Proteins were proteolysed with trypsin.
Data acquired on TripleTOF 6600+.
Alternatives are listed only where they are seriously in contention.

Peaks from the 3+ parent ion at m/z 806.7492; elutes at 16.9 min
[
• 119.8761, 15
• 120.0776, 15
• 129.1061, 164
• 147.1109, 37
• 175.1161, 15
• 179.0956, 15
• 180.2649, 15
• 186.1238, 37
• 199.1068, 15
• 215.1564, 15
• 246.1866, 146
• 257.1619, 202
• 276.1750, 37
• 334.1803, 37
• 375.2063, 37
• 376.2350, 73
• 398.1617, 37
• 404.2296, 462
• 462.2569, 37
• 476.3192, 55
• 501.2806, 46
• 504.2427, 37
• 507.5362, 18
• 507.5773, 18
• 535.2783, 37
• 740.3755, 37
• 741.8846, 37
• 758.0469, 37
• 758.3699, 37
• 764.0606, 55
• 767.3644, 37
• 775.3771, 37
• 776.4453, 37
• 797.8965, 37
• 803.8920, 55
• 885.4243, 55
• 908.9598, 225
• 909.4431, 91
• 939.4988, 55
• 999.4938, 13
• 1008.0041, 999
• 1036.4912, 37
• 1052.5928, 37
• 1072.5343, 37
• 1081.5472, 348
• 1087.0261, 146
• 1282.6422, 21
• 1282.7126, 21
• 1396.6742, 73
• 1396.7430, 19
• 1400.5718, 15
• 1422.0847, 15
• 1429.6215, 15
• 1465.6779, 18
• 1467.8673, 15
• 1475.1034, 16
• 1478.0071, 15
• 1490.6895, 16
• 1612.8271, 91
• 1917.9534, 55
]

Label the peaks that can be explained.
  147.1109 y1
  462.2569 y4
  776.4453 y7
  939.4988 y8
  1052.5928 y9
  1282.6422 y11
  1396.6742 y12
  908.9598 y16^2
  1917.9534 y17
  1008.0041 y18^2
  1081.5472 y19^2
  764.0606 y20^3
  257.1619 b3
  404.2296 b4
  501.2806 b5
  740.3755 b14^2
  1087.0261 b20^2
  758.3699 y13-H2O^2
  999.4938 y18-NH3^2
  1072.5343 y19-H2O^2
  120.0776 b3-H2O^2
  376.2350 a4
  186.1238 int. GK
  199.1068 int. PT

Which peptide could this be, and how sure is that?
AGKFPTPVSHNDDLYSKVTDVK
How sure: confident